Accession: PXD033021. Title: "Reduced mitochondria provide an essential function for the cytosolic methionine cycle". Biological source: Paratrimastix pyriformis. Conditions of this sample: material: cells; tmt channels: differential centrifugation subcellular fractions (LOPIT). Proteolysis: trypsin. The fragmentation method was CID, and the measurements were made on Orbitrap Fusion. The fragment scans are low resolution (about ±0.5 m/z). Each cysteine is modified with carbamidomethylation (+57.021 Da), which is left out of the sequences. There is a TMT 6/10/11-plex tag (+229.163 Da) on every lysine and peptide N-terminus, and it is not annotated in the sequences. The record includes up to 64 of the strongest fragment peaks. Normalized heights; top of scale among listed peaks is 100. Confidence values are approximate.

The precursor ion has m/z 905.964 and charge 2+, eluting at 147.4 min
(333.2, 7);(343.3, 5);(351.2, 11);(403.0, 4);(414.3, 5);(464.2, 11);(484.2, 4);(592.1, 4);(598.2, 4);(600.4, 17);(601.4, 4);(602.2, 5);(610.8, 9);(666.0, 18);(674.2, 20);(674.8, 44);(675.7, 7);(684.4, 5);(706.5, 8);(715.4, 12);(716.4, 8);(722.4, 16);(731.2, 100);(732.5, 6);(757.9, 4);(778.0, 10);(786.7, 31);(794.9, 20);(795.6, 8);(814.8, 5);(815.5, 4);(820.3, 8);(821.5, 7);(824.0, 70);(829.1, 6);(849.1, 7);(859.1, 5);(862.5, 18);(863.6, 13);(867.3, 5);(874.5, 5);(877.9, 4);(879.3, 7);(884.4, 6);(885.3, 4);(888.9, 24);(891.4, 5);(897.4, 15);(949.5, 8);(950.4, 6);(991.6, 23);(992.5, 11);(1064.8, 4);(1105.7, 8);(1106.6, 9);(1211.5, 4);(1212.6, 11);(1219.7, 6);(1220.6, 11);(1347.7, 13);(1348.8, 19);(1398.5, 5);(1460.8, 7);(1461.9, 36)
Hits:
* LASVDFENNQLQGF [secure, 99%]
PTMs: only the fixed ones; Calculated monoisotopic mass: 1809.9100 Da; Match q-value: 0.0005; Source protein: Leucine rich repeat domain protein (PAPYR_1055, A0ABQ8V017); Organism: Paratrimastix pyriformis; Specificity: one end was not made by the enzyme; Residues whose order the peaks leave open: S3-V4, Q12-F14
Marked peaks:
(333.2, 7) [y_3-18];(343.3, 5) [b_1];(351.2, 11) [y_3];(403.0, 4) [?];(414.3, 5) [b_2];(464.2, 11) [y_4];(484.2, 4) [?];(592.1, 4) [?];(598.2, 4) [?];(600.4, 17) [b_4];(601.4, 4) [b_4+i];(602.2, 5) [?];(610.8, 9) [?];(666.0, 18) [?];(674.2, 20) [?];(674.8, 44) [?];(675.7, 7) [?];(684.4, 5) [?];(706.5, 8) [?];(715.4, 12) [b_5];(716.4, 8) [?];(722.4, 16) [?];(731.2, 100) [?];(732.5, 6) [?];(757.9, 4) [?];(778.0, 10) [?];(786.7, 31) [?];(794.9, 20) [?];(795.6, 8) [?];(814.8, 5) [?];(815.5, 4) [?];(820.3, 8) [y_7];(821.5, 7) [?];(824.0, 70) [?];(829.1, 6) [?];(849.1, 7) [?];(859.1, 5) [?];(862.5, 18) [b_6];(863.6, 13) [?];(867.3, 5) [?];(874.5, 5) [?];(877.9, 4) [?];(879.3, 7) [?];(884.4, 6) [?];(885.3, 4) [?];(888.9, 24) [?];(891.4, 5) [?];(897.4, 15) [?];(949.5, 8) [y_8];(950.4, 6) [y_8+i];(991.6, 23) [b_7];(992.5, 11) [b_7+i];(1064.8, 4) [?];(1105.7, 8) [b_8];(1106.6, 9) [?];(1211.5, 4) [y_10];(1212.6, 11) [?];(1219.7, 6) [b_9];(1220.6, 11) [?];(1347.7, 13) [b_10];(1348.8, 19) [?];(1398.5, 5) [?];(1460.8, 7) [b_11];(1461.9, 36) [?]